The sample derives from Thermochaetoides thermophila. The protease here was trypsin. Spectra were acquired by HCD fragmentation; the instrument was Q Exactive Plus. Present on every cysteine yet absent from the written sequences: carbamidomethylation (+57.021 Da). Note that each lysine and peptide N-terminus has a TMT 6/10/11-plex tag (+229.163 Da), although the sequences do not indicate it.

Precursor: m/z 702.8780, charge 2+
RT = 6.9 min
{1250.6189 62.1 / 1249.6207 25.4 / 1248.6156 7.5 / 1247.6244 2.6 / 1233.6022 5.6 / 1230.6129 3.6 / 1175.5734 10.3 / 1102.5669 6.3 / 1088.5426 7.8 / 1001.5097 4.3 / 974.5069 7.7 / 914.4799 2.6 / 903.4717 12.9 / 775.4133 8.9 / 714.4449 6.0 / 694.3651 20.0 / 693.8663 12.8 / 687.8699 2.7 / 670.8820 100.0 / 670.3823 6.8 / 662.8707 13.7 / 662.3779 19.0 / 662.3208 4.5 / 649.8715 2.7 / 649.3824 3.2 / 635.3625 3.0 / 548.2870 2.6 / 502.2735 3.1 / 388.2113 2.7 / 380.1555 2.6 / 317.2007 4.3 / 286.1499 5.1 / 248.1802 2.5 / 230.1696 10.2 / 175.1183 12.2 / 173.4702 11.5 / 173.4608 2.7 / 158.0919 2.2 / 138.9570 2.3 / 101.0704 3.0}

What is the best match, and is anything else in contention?
SSSGNLQAQQR - 90%

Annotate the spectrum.
prec-NH3++ 694.3651
b7+ 903.4717
prec-H2O++ 693.8663
y1+ 175.1183
tag ion 230.1696
b6+ 775.4133
y10+ 1088.5426
b8+ 974.5069
b9+ 1102.5669
y2-NH3+ 286.1499
b1+ 317.2007
y9+ 1001.5097
b10+ 1230.6129
y4+ 502.2735
imm(Q) 101.0704
y8+ 914.4799
b4+ 548.2870
y1-NH3+ 158.0919

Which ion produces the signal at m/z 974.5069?
Identity of m/z 974.5069: b8+ - the first 8 residues (SSSGNLQA), charge 1+.